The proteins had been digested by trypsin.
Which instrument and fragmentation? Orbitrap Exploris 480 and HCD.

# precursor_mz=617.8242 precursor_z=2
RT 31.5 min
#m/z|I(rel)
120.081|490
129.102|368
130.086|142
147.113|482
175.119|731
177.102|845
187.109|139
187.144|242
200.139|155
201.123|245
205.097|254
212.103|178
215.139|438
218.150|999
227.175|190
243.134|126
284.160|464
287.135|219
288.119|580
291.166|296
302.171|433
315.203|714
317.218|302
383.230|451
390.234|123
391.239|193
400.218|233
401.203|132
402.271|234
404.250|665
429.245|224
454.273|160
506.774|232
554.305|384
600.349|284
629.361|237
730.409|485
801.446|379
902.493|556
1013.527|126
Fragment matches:
| m/z | ion |
|---|---|
| 120.08 | F immonium |
| 129.10 | y1-18 |
| 130.09 | y1-17 |
| 147.11 | y1 |
| 177.10 | a2 |
| 200.14 | y2-18 |
| 201.12 | y2-17 |
| 205.10 | b2 |
| 212.10 | int. NP |
| 218.15 | y2 |
| 284.16 | int. TSL-18 |
| 302.17 | int. TSL |
| 315.20 | y3 |
| 429.25 | y4 |
| 506.77 | y10-18(2+) |
| 629.36 | y6 |
| 730.41 | y7 |
| 801.45 | y8 |
| 902.49 | y9 |
| 1013.53 | y10-17 |
Top hit: GFQTATSLNPAK - 99%
Modified residues: none
Calculated monoisotopic mass: 1233.6354 Da
Precursor mass error: -1.2 ppm
Explained intensity: 57%
Bond coverage: 9 of 11
Observed mass: 1233.634 Da
Stretches of unproven order: G1-F2, S7-L8